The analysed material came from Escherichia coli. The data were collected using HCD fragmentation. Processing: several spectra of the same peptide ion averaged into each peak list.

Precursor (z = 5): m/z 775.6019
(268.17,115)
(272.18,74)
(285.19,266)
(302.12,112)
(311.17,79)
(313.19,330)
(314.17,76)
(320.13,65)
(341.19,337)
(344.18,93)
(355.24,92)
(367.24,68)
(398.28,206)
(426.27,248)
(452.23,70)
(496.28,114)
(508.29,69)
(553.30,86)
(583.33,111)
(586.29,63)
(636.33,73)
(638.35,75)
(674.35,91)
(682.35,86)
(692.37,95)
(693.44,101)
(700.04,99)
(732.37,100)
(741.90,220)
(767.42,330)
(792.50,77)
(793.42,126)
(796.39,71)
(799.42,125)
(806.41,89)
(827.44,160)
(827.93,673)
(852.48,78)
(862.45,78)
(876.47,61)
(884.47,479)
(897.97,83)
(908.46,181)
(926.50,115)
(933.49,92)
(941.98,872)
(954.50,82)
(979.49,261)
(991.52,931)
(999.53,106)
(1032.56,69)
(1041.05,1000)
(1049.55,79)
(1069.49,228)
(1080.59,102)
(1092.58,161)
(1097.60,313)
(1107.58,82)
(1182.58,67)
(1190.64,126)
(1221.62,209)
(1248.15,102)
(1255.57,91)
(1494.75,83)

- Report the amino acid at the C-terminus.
  That is arginine (R).

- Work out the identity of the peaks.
  y9++ 586.29
y11++ 692.37
y12++ 741.90
y13++ 799.42
y14++ 827.93
y15++ 884.47
y16++ 941.98
y17++ 991.52
y18++ 1041.05
y19++ 1097.60
y20++ 1190.64
y21++ 1248.15
b4 313.19
b5 426.27
b8 693.44
b9 792.50
b16 1494.75
a4 285.19
a5 398.28
int PLG 268.17
int DW 302.12
int VVD 314.17
int AGLL 355.24
int PLGV 367.24
int PLGVE 496.28
int PLGVEG 553.30

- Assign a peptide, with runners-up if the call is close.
  1) AAGLLPLGVEGENSADWIVVDLGDVIVHVMQEESRR (firm)